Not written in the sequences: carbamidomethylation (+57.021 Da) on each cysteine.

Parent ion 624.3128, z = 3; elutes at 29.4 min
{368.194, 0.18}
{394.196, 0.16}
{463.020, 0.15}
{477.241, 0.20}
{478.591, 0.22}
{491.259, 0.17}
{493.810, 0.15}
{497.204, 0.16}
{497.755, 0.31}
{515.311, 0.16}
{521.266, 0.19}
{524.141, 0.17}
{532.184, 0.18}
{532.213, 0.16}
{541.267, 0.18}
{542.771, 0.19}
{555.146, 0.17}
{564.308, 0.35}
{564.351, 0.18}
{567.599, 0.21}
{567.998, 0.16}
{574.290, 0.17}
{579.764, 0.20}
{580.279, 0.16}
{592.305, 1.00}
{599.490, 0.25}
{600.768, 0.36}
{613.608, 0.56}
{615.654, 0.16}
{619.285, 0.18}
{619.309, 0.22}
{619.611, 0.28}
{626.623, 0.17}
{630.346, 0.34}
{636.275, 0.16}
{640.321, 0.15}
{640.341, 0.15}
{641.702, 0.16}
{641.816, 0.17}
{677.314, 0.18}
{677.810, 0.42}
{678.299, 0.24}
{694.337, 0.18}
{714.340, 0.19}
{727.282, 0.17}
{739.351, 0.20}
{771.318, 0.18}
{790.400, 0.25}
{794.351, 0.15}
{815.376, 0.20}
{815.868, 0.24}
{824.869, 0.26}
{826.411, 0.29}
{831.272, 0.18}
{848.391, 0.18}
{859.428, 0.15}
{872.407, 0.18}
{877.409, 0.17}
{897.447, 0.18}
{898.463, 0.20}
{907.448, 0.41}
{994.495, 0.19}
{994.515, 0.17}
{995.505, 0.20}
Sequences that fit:
- PPATPGAPTSPAEHNWLK, likely
Labelled peaks: y8++ = 497.76, b6 = 521.27, y9++ = 541.27, a7 = 564.31, b7-H2O = 574.29, b7 = 592.31, y11++ = 640.32, b9 = 790.40, y6 = 826.41, b10-H2O = 859.43, y7 = 897.45, y8 = 994.50, y8 13C = 995.51

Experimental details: Conditions of this sample: organism: Macaca fascicularis; material: sperm. The peptides come from proteins digested with trypsin. Instrument | timsTOF Pro.